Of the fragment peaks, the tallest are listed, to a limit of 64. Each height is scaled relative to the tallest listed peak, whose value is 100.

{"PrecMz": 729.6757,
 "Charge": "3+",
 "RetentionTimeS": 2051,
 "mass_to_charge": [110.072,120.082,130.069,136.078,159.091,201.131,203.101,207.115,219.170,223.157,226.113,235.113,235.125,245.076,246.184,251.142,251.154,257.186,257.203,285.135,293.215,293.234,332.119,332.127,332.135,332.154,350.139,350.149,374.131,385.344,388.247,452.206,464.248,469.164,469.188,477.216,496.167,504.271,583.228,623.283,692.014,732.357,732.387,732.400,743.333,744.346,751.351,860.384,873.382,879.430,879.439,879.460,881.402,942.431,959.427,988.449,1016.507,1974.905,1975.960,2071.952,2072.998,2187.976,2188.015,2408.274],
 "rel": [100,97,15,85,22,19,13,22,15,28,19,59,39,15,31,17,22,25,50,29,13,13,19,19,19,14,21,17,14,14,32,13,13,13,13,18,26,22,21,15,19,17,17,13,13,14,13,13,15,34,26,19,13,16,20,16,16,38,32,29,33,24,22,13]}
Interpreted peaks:
110.072: immonium H
120.082: immonium F
246.184: y(2)
332.127: internal LCD
332.135: b(3)-H2O
350.149: b(3)
469.188: internal HLCD
504.271: y(4)
732.387: y(6)
879.439: y(7)
1016.507: y(8)
1974.905: y(16)
2071.952: y(17)
Suggested sequence: DPHLCDFLETHFLDEEVK
Reliability: very likely
Mods: none | Chemical formula: C98H143N23O32S | Theoretical neutral mass: 2185.9990 Da | Intensity explained: 28% | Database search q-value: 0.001 | Neutral mass: 2186.005 Da

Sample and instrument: Sample: Homo sapiens. These peptides were analyzed without prior protease digestion. Instrument | TripleTOF 5600.